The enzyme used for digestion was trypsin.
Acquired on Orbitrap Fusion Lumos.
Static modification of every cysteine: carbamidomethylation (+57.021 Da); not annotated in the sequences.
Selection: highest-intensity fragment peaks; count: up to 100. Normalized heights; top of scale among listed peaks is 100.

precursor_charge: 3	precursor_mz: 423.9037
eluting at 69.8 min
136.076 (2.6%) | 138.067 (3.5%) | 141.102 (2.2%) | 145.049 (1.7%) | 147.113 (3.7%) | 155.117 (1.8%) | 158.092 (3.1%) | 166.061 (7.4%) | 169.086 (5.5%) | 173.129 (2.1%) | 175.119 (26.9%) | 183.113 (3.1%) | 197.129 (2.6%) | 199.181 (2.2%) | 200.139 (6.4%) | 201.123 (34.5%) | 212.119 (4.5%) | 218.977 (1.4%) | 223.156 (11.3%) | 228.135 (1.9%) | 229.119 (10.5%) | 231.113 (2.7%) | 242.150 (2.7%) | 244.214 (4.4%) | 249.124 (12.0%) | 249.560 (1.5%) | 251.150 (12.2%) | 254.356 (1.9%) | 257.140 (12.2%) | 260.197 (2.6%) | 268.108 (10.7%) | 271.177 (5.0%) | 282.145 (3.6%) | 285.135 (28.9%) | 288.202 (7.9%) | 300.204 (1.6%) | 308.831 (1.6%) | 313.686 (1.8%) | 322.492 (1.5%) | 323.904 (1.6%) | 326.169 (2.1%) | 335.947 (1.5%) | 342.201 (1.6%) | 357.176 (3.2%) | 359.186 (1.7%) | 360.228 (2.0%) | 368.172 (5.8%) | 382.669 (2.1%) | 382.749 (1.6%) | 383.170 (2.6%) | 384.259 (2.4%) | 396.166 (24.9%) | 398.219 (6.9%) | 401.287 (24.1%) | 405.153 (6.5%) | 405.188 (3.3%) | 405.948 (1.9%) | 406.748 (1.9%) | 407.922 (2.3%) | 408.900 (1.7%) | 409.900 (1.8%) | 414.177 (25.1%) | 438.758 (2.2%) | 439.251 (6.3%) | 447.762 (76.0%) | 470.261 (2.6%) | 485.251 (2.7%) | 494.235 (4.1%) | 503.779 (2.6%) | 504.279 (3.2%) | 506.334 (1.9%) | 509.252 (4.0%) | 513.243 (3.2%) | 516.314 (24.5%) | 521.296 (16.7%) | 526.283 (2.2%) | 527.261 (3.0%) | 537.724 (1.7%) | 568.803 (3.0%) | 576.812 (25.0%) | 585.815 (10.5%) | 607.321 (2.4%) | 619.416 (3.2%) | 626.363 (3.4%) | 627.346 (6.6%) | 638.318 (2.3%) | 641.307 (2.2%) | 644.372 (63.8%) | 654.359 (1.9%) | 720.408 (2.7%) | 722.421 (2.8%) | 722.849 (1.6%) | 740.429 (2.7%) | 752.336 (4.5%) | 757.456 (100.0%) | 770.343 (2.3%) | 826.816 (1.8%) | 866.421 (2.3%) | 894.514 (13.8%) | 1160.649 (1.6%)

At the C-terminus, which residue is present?
Arginine, R.

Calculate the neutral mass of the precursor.
It is 1268.689 Da, since (m/z − 1.00728) × 3 gives that value.

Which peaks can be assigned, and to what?
175.119 y1 +R
288.202 y2 +I
401.287 y3 +L
516.314 y4 +D
644.372 y5 +Q
757.456 y6 +L
894.514 y7 +H
447.762 y7²⁺
521.296 y8²⁺ +F
585.815 y9²⁺ +E
229.119 b2 +VE
513.243 b4 +FH
158.092 y1-NH3
271.177 y2-NH3
384.259 y3-NH3
626.363 y5-H2O
627.346 y5-NH3
313.686 y5-H2O²⁺
740.429 y6-NH3
438.758 y7-H2O²⁺
439.251 y7-NH3²⁺
576.812 y9-H2O²⁺
201.123 a2
485.251 a4
223.156 int HL-CO
242.150 int LQ
251.150 int HL
257.140 int FH-CO
285.135 int FH
342.201 int DLI
357.176 int LQD
396.166 int EFH-H2O
398.219 int FHL
414.177 int EFH
470.261 int LQDL
494.235 int HLQD
527.261 int EFHL

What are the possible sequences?
VEFHLQDLIR [high, 99%]

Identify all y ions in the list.
y1, y2, y3, y4, y5, y6, y7, y8 and y9.

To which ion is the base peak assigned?
The ion y6 accounts for m/z 757.456: the last 6 residues (LQDLIR), charge 1+.

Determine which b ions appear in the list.
b2 and b4.